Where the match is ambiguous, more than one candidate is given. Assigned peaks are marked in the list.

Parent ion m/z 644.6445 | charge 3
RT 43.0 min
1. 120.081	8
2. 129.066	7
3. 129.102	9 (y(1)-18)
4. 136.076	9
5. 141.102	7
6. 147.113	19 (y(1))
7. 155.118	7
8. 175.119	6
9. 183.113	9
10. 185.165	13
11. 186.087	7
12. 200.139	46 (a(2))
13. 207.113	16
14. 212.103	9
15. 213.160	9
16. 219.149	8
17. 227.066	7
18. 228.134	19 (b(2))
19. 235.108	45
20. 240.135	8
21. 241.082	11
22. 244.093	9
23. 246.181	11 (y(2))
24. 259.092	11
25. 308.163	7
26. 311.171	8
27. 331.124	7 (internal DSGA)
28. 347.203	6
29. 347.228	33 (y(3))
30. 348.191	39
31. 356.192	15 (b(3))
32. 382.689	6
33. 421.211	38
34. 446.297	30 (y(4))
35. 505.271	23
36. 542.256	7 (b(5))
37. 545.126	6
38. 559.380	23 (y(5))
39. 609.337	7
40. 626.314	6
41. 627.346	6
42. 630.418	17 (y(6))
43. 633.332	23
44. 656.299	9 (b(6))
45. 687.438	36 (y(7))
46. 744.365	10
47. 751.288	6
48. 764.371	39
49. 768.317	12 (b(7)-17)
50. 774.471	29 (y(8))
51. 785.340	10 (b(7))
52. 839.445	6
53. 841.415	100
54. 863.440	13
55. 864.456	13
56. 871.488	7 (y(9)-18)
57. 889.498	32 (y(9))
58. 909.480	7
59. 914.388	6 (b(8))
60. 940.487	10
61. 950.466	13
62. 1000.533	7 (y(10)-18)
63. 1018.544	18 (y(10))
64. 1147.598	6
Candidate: NLQGENEEEDSGAIVTVK
Assignment confidence: firm, 99%
Modified residues: none
Chemical formula: C79H130N22O34
Theoretical neutral mass: 1930.9120 Da
Precursor error: -0.2 ppm
Backbone bonds with an ion: 15 of 17
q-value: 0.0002
Protein's organism: Glycine max
Precursor neutral mass: 1930.912 Da
Probably co-isolated: VLGQTQPGGAASVMQSAATR, 3+, precursor 644.00. Ions: y(1) 175.119, b(2) 213.160, y(3) 347.203, y(5) 505.271, b(6) 627.346, y(6) 633.332, y(7) 764.371, y(8) 863.440, b(10) 909.480, y(9) 950.466

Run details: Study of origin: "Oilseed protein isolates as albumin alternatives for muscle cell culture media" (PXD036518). Experimental condition: organism: Glycine max; material: soybean protein isolate; extract: alkaline extraction, acid precipitation, soluble at pH 7.2, ultrafiltration 3 kDa. Protein cleavage by trypsin. Precursors were fragmented using HCD; instrument: Orbitrap Exploris 480.